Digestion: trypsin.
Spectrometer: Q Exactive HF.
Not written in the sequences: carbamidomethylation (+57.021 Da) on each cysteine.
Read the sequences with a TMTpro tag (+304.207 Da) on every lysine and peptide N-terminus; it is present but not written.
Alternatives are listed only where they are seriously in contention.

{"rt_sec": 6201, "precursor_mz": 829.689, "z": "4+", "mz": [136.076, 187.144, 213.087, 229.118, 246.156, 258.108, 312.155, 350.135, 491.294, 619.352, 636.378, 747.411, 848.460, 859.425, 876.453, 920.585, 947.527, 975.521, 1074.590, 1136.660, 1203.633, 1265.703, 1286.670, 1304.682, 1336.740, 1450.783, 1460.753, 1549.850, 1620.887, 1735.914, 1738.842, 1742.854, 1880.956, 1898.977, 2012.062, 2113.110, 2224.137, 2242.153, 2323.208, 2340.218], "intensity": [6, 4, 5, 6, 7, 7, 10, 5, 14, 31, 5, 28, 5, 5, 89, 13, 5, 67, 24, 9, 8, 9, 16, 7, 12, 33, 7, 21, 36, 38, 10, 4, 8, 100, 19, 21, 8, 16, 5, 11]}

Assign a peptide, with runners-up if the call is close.
WQQEVVETIYDAVNAETDKIEAR
Match probability: 99%
Other candidates: none

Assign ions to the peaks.
y2 at 246.156; y5 at 920.585; y7 at 1136.660; y8 at 1265.703; y9 at 1336.740; y10 at 1450.783; y11 at 1549.850; y12 at 1620.887; y13 at 1735.914; y14 at 1898.977; y15 at 2012.062; y16 at 2113.110; y17 at 2242.153; b1 at 491.294; b2 at 619.352; b3 at 747.411; b4 at 876.453; b5 at 975.521; b6 at 1074.590; b7 at 1203.633; b8 at 1304.682; y14-H2O at 1880.956; y17-H2O at 2224.137; y18-H2O at 2323.208; b4-NH3 at 859.425; b8-H2O at 1286.670; a4 at 848.460; a5 at 947.527; internal EV at 229.118; internal QE at 258.108; internal YDA at 350.135; imm Y at 136.076

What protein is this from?
G protein-coupled receptor kinase 3 (Grk3, P26819), residues 517 to 539; number of other genes with the same peptide: 1.

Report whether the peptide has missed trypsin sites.
The missed-cleavage count is 1, with no cut after K19.

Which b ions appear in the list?
b1, b2, b3, b4, b5, b6, b7 and b8.